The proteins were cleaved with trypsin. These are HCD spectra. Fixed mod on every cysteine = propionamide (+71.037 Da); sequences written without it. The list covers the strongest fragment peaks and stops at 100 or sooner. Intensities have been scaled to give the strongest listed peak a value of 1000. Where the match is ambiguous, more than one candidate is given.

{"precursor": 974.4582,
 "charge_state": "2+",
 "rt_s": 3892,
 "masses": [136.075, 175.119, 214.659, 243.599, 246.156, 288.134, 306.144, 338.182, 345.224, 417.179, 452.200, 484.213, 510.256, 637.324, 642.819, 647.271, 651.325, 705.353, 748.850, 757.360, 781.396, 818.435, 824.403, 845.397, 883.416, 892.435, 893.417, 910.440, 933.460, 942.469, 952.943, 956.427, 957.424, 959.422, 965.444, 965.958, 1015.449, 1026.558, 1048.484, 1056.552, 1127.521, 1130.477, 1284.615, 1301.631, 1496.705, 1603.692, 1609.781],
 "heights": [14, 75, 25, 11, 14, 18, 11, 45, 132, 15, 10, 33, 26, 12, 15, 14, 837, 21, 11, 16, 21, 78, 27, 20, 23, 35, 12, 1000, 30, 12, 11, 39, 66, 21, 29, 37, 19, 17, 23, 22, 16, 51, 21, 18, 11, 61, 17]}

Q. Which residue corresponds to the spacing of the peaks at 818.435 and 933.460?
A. The step is 115.025; aspartate (D) has residue mass 115.027 and matches it.

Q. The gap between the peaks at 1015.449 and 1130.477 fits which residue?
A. Gap 115.028: aspartate (D), residue mass 115.027.

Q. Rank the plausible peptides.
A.
- GFTEPDPRDDLSGTDVAR | secure

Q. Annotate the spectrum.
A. y1 (175.119), y2 (246.156), b3-H2O (288.134), b3 (306.144), y3 (345.224), b4-H2O (417.179), DPRD internal (484.213), y12-NH3^2 (642.819), b6 (647.271), y12^2 (651.325), y7 (705.353), y14-NH3^2 (748.850), y14^2 (757.360), y8 (818.435), y9 (933.460), prec-H2O^2 (965.444), b9 (1015.449), y10 (1048.484), b10 (1130.477), y12-NH3 (1284.615), y12 (1301.631), y14-NH3 (1496.705), b15 (1603.692)

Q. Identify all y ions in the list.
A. y1, y2, y3, y7, y8, y9, y10, y12 and y14.

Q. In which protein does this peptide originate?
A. Homoserine dehydrogenase (PANT1444_LOCUS6601, A0A7S0EDE8, Phaeocystis antarctica), residues 265 to 282; the same sequence is also encoded elsewhere (other genes: 1).

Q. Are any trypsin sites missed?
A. 1 (after R8).

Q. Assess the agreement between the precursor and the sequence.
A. Theory gives m/z 974.4558; the error is then +2.5 ppm.